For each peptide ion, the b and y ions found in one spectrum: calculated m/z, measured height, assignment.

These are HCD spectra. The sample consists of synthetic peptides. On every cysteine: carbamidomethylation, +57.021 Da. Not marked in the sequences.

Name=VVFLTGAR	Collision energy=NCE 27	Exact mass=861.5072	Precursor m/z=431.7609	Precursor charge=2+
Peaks
[175.119,3] y(1)
[199.144,31] b(2)
[303.178,6] y(3)
[332.692,2] y(6)++
[346.213,6] b(3)
[404.225,30] y(4)
[517.309,23] y(5)
[664.378,100] y(6)
[763.446,7] y(7)

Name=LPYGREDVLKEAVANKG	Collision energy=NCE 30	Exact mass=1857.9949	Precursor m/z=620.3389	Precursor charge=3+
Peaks
[204.134,56] y(2)
[211.144,33] b(2)
[318.177,22] y(3)
[389.214,33] y(4)
[408.732,44] y(8)++
[416.203,22] b(7)++
[465.274,22] y(9)++
[465.738,22] b(8)++
[488.283,33] y(5)
[514.809,44] y(10)++
[522.280,11] b(9)++
[559.320,56] y(6)
[586.327,44] b(10)++
[650.848,67] b(11)++
[686.367,44] b(12)++
[688.362,100] y(7)
[735.901,33] b(13)++
[743.405,22] y(14)++
[771.420,44] b(14)++
[816.457,56] y(8)
[824.936,100] y(15)++
[828.441,67] b(15)++
[831.400,44] b(7)
[873.463,100] y(16)++
[930.468,78] b(8)
[1043.552,78] b(9)

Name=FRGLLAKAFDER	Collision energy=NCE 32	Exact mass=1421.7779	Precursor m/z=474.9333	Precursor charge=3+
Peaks
[175.119,15] y(1)
[283.632,2] y(4)++
[304.162,99] y(2)
[361.198,3] b(3)
[383.198,8] y(6)++
[393.753,2] b(7)++
[418.717,2] y(7)++
[419.188,17] y(3)
[429.271,27] b(8)++
[474.282,30] b(4)
[475.259,42] y(8)++
[502.806,2] b(9)++
[560.311,12] y(10)++
[566.257,49] y(4)
[587.366,43] b(5)
[637.294,100] y(5)
[658.404,72] b(6)
[765.389,16] y(6)
[786.498,11] b(7)
[836.426,10] y(7)

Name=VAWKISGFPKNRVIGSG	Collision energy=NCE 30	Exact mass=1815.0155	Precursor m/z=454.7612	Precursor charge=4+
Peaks
[163.071,14] y(2)
[171.113,23] b(2)
[220.093,4] y(3)
[333.177,1] y(4)
[357.192,1] b(3)
[432.245,1] y(5)
[462.266,11] b(12)+++
[464.272,44] y(9)++
[487.284,17] y(14)+++
[495.289,4] b(13)+++
[532.984,2] b(14)+++
[537.806,4] y(10)++
[549.311,33] y(15)+++
[551.991,7] b(15)+++
[557.824,2] b(10)++
[566.317,12] y(11)++
[572.990,63] y(16)+++
[581.002,2] b(16)+++
[588.346,4] y(6)
[598.371,2] b(5)
[609.833,55] y(12)++
[666.375,97] y(13)++
[692.896,6] b(12)++
[702.389,22] y(7)
[730.423,100] y(14)++
[742.425,6] b(7)
[823.462,4] y(15)++
[830.484,6] y(8)
[889.493,2] b(8)
[927.537,31] y(9)
[1131.627,1] y(11)
[1218.659,4] y(12)

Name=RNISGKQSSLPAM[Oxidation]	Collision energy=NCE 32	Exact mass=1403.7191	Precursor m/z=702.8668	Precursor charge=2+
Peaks
[166.053,17] y(1)
[237.090,13] y(2)
[334.143,100] y(3)
[384.235,5] b(3)
[447.227,6] y(4)
[471.267,3] b(4)
[528.289,2] b(5)
[536.299,5] b(10)++
[584.825,4] b(11)++
[620.344,5] b(12)++
[656.384,7] b(6)
[784.442,5] b(7)
[871.474,2] b(8)
[958.506,8] b(9)
[1071.591,62] b(10)

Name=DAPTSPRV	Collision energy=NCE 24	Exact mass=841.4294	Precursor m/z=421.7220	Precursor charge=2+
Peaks
[187.071,5] b(2)
[328.690,100] y(6)++
[371.240,2] y(3)
[458.272,6] y(4)
[559.320,8] y(5)
[656.373,15] y(6)